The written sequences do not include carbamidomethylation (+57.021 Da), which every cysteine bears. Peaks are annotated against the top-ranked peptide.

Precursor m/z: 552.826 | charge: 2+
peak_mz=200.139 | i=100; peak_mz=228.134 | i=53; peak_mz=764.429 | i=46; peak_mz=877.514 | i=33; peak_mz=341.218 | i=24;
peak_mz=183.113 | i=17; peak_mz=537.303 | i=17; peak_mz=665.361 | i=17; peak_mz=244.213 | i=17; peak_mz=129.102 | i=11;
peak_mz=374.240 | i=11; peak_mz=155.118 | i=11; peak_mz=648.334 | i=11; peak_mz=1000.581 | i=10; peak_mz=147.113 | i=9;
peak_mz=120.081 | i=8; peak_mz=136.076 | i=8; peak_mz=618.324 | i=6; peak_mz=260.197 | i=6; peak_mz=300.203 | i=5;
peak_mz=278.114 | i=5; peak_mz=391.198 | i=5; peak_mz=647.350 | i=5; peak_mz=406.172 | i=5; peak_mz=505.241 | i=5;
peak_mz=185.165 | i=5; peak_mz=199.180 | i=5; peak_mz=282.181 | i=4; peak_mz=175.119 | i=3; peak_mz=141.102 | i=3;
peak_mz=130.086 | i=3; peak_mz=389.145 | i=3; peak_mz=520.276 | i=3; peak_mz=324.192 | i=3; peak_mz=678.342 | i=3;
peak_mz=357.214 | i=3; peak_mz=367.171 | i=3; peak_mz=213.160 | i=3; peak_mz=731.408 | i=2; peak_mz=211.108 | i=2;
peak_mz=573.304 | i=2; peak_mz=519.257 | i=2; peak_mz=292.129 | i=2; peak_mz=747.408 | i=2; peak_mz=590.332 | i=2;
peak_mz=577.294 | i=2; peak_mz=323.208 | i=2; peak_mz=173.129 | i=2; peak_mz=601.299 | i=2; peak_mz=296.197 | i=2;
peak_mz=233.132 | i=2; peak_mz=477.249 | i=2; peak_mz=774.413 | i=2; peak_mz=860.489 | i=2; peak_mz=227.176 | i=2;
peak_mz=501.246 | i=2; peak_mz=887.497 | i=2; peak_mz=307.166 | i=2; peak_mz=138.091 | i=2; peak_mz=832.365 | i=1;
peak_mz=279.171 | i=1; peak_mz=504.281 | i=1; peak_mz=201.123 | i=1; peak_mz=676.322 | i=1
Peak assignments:
* 147.113 = y1 +K
* 260.197 = y2 +L
* 374.240 = y3 +N
* 537.303 = y4 +Y
* 665.361 = y5 +Q
* 764.429 = y6 +V
* 877.514 = y7 +I
* 228.134 = b2 +NL
* 341.218 = b3 +I
* 731.408 = b6 +VQY
* 129.102 = y1-H2O
* 130.086 = y1-NH3
* 357.214 = y3-NH3
* 520.276 = y4-NH3
* 648.334 = y5-NH3
* 747.408 = y6-NH3
* 860.489 = y7-NH3
* 211.108 = b2-NH3
* 323.208 = b3-H2O
* 324.192 = b3-NH3
* 200.139 = a2
* 185.165 = IV-CO internal
* 199.180 = LI-CO internal
* 213.160 = IV internal
* 227.176 = LI internal
* 278.114 = YN internal
* 292.129 = QY internal
* 391.198 = VQY internal
* 406.172 = QYN internal
* 504.281 = IVQY internal
* 505.241 = VQYN internal
* 519.257 = QYNL internal
* 136.076 = imm(Y)
Candidates, best first:
- NLIVQYNLK	almost certain, 99%
Explained intensity: 76%
Protein: Calreticulin (CRT, P83003)
Organism: Entamoeba histolytica
Observed mass: 1103.637 Da
Order not fixed by the main ion series: N1-L2

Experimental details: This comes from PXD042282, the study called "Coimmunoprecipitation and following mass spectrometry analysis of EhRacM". Sample from Entamoeba histolytica HM-1:IMSS. Conditions of this sample: strain: HM-1:IMSS; material: trophozoites; genotype: HA-EhRacM overexpression; treatment: DSP crosslinking; medium: BIS medium; extract: anti-HA co-immunoprecipitation eluate. The proteins were cleaved with trypsin. Recorded on Orbitrap Fusion Lumos.